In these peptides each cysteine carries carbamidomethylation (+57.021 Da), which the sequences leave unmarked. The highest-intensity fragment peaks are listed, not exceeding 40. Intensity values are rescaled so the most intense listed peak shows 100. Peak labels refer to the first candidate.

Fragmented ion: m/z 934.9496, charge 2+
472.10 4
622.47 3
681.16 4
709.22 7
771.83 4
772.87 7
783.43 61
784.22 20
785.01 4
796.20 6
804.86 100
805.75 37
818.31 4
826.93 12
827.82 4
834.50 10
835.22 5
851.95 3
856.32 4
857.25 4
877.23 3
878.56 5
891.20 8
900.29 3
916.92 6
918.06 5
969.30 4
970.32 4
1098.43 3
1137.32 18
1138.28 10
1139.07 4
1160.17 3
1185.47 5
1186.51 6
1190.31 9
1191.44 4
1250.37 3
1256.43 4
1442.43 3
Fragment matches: 709.22 = y6 | 856.32 = y7 | 969.30 = y8 | 1098.43 = y9 | 1185.47 = y10 | 1256.43 = y11 | 783.43 = y14²⁺ | 826.93 = y15²⁺ | 900.29 = b9 | 1442.43 = b14-H2O
Top hit: ESSPPDASELFSNVYVK, probability 99%
Modifications: none | Formula: C83H125N19O30 | Error: +0.4 ppm | Protein: Pyruvate dehydrogenase E1 component subunit alpha (KP509_03G022900, A0A8T2UXU2) | Position in protein: 363-379 | Taxon: Ceratopteris richardii | Precursor neutral mass: 1867.885 Da | Order not shown by the fragments: E1-S2, P4-D6, S12-K17

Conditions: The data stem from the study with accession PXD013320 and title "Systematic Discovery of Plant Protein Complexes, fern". The material is from Ceratopteris richardii. Recorded for this sample: run type: fraction series; material: frond extract; extract: native extract, size exclusion chromatography. Digestion: trypsin. MS instrument: Orbitrap Fusion. The fragment scans are low resolution (about ±0.5 m/z).